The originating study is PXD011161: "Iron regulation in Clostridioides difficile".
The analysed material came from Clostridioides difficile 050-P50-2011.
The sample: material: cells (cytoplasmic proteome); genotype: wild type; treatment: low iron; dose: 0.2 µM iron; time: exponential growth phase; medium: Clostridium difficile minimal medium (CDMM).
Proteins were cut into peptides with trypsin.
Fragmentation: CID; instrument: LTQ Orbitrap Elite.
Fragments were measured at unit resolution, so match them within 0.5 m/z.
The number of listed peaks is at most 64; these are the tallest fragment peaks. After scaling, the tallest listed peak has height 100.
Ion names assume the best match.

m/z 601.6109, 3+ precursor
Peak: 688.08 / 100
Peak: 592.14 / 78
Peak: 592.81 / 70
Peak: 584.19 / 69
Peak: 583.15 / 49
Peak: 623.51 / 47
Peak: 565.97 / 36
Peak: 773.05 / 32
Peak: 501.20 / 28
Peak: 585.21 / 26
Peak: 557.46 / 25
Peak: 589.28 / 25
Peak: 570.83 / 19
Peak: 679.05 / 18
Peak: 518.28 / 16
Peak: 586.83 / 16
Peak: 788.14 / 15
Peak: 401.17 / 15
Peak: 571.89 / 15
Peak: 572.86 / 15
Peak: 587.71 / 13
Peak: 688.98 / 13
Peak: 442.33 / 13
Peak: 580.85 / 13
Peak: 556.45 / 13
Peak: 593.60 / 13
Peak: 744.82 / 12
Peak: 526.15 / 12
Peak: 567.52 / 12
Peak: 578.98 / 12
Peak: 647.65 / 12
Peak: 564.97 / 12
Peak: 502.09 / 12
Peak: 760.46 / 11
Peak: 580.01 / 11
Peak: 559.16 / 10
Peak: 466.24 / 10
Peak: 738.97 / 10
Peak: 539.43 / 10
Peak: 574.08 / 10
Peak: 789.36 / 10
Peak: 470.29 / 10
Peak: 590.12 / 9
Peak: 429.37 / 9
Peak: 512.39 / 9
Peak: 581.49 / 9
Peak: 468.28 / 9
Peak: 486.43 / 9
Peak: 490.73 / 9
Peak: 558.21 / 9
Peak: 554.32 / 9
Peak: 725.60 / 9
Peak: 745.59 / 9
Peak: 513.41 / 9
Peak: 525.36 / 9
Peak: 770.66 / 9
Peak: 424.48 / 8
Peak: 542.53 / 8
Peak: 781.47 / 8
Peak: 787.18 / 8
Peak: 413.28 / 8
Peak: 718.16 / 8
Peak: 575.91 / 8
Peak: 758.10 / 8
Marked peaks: 565.97 (y10(2+)), 623.51 (y11(2+) +D), 688.08 (y12(2+) +E), 773.05 (y14(2+) +GL)
Proposed sequence: [-17.0265]-QM[+15.9949]GLEDENGEIKDLGR (strong, 85%)
Intensity explained: 19%; Bond coverage: 4 of 15; Source protein: Permease (purP, A0AB74R5Q5); Species: Clostridioides difficile; Order taken from the database: Q1-M2, G3-L4, E7-R16